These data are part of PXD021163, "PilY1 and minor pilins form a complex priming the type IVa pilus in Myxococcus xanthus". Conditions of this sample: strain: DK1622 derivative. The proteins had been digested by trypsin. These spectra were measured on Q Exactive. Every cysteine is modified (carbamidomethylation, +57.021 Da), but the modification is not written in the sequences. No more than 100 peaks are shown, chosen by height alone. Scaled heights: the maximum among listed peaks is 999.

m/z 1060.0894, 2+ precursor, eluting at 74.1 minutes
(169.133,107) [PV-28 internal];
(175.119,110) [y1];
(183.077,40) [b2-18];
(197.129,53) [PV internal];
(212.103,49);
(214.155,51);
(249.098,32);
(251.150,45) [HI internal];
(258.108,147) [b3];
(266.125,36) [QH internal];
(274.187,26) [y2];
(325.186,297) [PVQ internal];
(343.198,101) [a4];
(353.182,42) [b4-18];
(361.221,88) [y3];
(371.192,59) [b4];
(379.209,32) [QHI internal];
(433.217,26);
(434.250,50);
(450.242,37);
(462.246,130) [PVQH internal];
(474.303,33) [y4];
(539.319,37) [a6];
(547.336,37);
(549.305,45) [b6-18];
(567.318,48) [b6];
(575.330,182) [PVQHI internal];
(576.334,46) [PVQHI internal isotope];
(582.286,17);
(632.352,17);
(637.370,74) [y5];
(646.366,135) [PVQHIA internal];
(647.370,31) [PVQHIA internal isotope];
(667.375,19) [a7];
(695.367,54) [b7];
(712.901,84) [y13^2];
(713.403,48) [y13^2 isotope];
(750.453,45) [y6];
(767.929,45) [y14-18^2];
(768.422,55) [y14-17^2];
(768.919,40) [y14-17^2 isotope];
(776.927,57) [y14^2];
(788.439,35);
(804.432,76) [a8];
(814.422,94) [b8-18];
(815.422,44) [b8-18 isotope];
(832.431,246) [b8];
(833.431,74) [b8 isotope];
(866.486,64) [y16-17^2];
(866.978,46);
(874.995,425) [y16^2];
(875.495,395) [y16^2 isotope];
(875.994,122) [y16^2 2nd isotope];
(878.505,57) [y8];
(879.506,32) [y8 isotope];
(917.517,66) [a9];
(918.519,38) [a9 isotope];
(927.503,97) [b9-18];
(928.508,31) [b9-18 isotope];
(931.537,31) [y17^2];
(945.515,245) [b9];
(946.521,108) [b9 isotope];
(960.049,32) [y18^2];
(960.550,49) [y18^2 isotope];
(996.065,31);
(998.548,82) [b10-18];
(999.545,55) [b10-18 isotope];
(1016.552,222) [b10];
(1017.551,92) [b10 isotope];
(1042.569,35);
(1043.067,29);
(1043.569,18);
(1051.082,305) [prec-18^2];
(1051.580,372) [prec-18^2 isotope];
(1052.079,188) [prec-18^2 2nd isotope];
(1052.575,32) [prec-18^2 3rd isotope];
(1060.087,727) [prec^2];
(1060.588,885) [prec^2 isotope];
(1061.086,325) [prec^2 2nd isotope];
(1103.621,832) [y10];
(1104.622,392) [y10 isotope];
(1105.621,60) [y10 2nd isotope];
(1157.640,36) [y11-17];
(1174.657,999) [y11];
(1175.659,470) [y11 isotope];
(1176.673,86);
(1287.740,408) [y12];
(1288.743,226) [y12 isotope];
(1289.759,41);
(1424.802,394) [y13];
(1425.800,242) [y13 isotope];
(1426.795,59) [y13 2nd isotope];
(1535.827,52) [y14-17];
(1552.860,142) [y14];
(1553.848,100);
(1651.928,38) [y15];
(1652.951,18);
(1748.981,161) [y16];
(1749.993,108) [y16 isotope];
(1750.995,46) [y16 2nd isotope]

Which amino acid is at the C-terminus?
Residue: arginine (R).

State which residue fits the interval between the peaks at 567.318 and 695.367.
Between the peaks lies a gap of 128.049, matching glutamine (Q), for which the residue mass is 128.059.

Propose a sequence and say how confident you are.
EAGLPVQHIAPQGAIYLSVR
ID confidence: 99%
Runners-up: -

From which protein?
Aminotransferase, class I (MXAN_0531, Q1DEX3), residues 342 to 361.